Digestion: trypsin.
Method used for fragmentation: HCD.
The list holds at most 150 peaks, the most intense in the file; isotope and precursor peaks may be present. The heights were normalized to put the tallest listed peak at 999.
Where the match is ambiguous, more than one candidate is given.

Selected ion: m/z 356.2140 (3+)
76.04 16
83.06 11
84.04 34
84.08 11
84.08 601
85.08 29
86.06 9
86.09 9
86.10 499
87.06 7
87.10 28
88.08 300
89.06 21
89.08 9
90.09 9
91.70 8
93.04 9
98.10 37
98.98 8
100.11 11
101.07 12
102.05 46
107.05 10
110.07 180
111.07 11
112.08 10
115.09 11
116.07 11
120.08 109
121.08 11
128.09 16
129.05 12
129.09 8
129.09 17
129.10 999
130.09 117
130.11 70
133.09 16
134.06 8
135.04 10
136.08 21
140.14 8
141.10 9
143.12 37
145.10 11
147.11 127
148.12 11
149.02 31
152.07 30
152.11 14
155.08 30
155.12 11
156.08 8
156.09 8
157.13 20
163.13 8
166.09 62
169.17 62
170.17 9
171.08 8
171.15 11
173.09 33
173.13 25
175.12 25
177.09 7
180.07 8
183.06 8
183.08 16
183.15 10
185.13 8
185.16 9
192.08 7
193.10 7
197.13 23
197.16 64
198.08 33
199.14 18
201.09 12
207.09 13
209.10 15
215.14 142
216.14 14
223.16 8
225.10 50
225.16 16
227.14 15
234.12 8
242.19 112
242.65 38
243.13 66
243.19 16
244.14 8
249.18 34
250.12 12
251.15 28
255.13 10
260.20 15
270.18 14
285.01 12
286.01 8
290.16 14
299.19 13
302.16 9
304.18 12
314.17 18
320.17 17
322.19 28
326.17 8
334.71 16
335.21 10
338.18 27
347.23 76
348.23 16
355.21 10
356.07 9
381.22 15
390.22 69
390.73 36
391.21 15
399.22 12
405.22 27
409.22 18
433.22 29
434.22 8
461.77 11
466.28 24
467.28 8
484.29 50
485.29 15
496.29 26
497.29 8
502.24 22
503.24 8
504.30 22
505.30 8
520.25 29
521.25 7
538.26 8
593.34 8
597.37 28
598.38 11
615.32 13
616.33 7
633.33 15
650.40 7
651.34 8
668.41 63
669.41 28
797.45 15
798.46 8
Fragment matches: y1 +K = 147.11 | y2 +I = 260.20 | y3 +S = 347.23 | y4 +H = 484.29 | y4^2 = 242.65 | y5 +L = 597.37 | y5^2 = 299.19 | y6 +A = 668.41 | y6^2 = 334.71 | y7 +E = 797.45 | b2 +[Carbamidomethyl]-VL = 270.18 | b3 +E = 399.22 | y1-NH3 = 130.09 | y4-H2O = 466.28 | y6-H2O = 650.40 | y7-H2O^2 = 390.22 | a1 = 129.10 | a2 = 242.19 | internal AL-CO = 157.13 | internal EA-CO = 173.09 | internal EA-H2O = 183.08 | internal AL = 185.13 | internal EA = 201.09 | internal HS-H2O = 207.09 | internal LE-CO = 215.14 | internal LH-CO = 223.16 | internal HS = 225.10 | internal LE = 243.13 | internal LH = 251.15 | internal LEA = 314.17 | internal LHS-H2O = 320.17 | internal ALH = 322.19 | internal LHS = 338.18 | internal ALHS = 409.22 | E-H2O immonium = 84.04 | K-NH3 immonium = 84.08 | L/I immonium = 86.10 | E immonium = 102.05 | H immonium = 110.07 | K-NH3 immonium M+1 = 85.08 | L/I immonium M+1 = 87.10 | H immonium M+1 = 111.07 | a1 M+1 = 130.11 | y1 M+1 = 148.12 | internal LE-CO M+1 = 216.14 | a2 M+1 = 243.19 | internal LE M+1 = 244.14 | y6^2 M+1 = 335.21 | y3 M+1 = 348.23 | y7-H2O^2 M+1 = 390.73 | y4-H2O M+1 = 467.28 | y4 M+1 = 485.29 | y5 M+1 = 598.38 | y6 M+1 = 669.41 | y7 M+1 = 798.46
Peptide call: [Carbamidomethyl]-VLEALHSIK
Estimated confidence: 70%
Also possible: something else (30%)
Neutral mass: 1065.620 Da